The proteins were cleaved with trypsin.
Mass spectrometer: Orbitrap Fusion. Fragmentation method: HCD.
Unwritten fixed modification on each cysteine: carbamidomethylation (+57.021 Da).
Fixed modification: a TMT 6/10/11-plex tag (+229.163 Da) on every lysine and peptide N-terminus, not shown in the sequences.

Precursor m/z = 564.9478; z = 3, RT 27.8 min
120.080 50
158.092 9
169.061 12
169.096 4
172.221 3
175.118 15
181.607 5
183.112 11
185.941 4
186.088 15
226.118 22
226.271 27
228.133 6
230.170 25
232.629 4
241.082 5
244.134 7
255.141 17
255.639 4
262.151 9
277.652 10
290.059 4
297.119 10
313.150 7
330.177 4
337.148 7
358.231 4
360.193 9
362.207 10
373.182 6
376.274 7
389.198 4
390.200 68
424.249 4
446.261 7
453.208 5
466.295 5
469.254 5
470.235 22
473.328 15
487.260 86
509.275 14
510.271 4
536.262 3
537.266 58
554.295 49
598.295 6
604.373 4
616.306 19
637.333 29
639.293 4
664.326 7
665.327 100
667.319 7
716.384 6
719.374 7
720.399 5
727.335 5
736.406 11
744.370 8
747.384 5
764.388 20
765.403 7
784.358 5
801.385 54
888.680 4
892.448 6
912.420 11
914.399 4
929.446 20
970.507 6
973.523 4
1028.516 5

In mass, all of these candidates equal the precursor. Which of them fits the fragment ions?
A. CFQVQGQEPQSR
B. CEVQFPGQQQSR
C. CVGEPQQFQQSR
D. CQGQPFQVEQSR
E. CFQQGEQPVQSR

A, i.e. CFQVQGQEPQSR. The b and y ions that match come to 14 for A, 3 for B, 5 for C, 3 for D and 6 for E.

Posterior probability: 99%
Assigned peaks:
665.327,b3
487.260,y4
390.200,b1
537.266,b2
801.385,y7
120.080,immonium F
637.333,a3
230.170,tag ion
226.118,int PQ
470.235,y4-17
929.446,y8
764.388,b4
616.306,y5
175.118,y1
186.088,int QG
509.275,a2
912.420,y8-17
362.207,a1
262.151,y2
158.092,y1-17
744.370,y6
244.134,y4^2
313.150,int PQS
228.133,int QV
892.448,b5
373.182,y3-17
598.295,y5-18
469.254,y4-18
1028.516,y9
747.384,b4-17
784.358,y7-17
727.335,y6-17